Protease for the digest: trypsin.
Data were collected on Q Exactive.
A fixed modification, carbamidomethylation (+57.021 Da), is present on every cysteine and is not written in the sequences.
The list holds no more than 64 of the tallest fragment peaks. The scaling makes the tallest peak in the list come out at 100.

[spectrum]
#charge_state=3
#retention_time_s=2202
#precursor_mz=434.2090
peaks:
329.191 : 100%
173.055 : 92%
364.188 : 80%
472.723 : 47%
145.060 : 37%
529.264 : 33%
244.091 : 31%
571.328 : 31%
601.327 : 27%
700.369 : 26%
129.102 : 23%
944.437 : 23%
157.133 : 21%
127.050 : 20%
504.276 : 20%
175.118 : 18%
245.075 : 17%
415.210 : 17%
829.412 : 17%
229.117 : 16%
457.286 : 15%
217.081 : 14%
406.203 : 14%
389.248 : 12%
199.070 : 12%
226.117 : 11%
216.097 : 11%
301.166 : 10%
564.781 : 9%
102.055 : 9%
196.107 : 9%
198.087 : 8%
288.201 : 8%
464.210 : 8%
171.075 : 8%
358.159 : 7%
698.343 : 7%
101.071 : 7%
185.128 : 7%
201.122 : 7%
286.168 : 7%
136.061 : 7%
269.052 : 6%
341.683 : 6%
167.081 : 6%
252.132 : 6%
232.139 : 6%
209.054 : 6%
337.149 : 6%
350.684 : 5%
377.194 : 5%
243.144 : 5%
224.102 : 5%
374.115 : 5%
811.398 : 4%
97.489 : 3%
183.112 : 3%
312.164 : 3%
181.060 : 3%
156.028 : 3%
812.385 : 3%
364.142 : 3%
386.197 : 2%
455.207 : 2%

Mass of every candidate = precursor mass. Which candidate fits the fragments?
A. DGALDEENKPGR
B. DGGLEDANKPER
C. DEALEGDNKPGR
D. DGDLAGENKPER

Answer: A, DGALDEENKPGR. Matched ions (b and y): 16 for A, 5 for B, 7 for C and 5 for D.

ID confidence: 99%
Matched peaks: 329.191 (y3), 173.055 (b2), 472.723 (y8++), 145.060 (a2), 529.264 (y9++), 244.091 (b3), 571.328 (y5), 700.369 (y6), 944.437 (y8), 157.133 (AL-CO internal), 175.118 (y1), 245.075 (DE internal), 415.210 (y7++), 829.412 (y7), 229.117 (LD internal), 457.286 (y4), 217.081 (DE-CO internal), 406.203 (y7-H2O++), 216.097 (a3), 564.781 (y10++), 102.055 (immonium E), 464.210 (y8-NH3++), 358.159 (LDE internal), 185.128 (AL internal), 201.122 (LD-CO internal), 286.168 (y5++), 341.683 (y6-H2O++), 232.139 (y2), 350.684 (y6++), 243.144 (NK internal), 374.115 (DEE internal), 811.398 (y7-H2O), 312.164 (y3-NH3), 812.385 (y7-NH3)